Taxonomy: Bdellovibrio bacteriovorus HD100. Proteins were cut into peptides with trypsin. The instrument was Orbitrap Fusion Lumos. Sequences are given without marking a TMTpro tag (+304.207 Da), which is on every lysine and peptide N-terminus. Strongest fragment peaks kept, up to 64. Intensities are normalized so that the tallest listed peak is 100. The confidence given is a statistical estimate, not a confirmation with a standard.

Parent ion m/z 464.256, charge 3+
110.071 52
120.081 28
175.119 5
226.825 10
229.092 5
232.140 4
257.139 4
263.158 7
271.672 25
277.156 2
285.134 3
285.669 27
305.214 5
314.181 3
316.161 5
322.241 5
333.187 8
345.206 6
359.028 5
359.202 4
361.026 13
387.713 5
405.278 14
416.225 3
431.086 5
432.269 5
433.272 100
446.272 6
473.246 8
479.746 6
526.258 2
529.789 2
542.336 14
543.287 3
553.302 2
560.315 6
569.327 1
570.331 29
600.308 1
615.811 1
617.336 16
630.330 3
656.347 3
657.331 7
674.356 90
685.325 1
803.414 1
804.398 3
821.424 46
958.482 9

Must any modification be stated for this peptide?
No, none.

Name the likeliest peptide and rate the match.
QHFGGNLTGR, probability 99%

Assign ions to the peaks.
433.272 b1
674.356 y7
110.071 immonium H
821.424 y8
570.331 b2
120.081 immonium F
285.669 b2++
617.336 y6
405.278 a1
542.336 a2
958.482 y9
333.187 y3
473.246 b6++
657.331 y7-NH3
446.272 y4
560.315 y5
479.746 y9++
316.161 y3-NH3
229.092 int(GGN)
305.214 cleaved tag
175.119 y1
387.713 b4++
257.139 int(HF-CO)
359.202 b3++
232.140 y2
416.225 b5++
285.134 int(HF)
656.347 y7-H2O
543.287 y5-NH3
804.398 y8-NH3
277.156 b2-NH3++
529.789 b7++
553.302 b2-NH3
600.308 y6-NH3
803.414 y8-H2O

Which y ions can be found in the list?
y1, y2, y3, y4, y5, y6, y7, y8 and y9.

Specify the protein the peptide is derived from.
Urocanate hydratase (hutU, Q6MJM2), residues 156 to 165.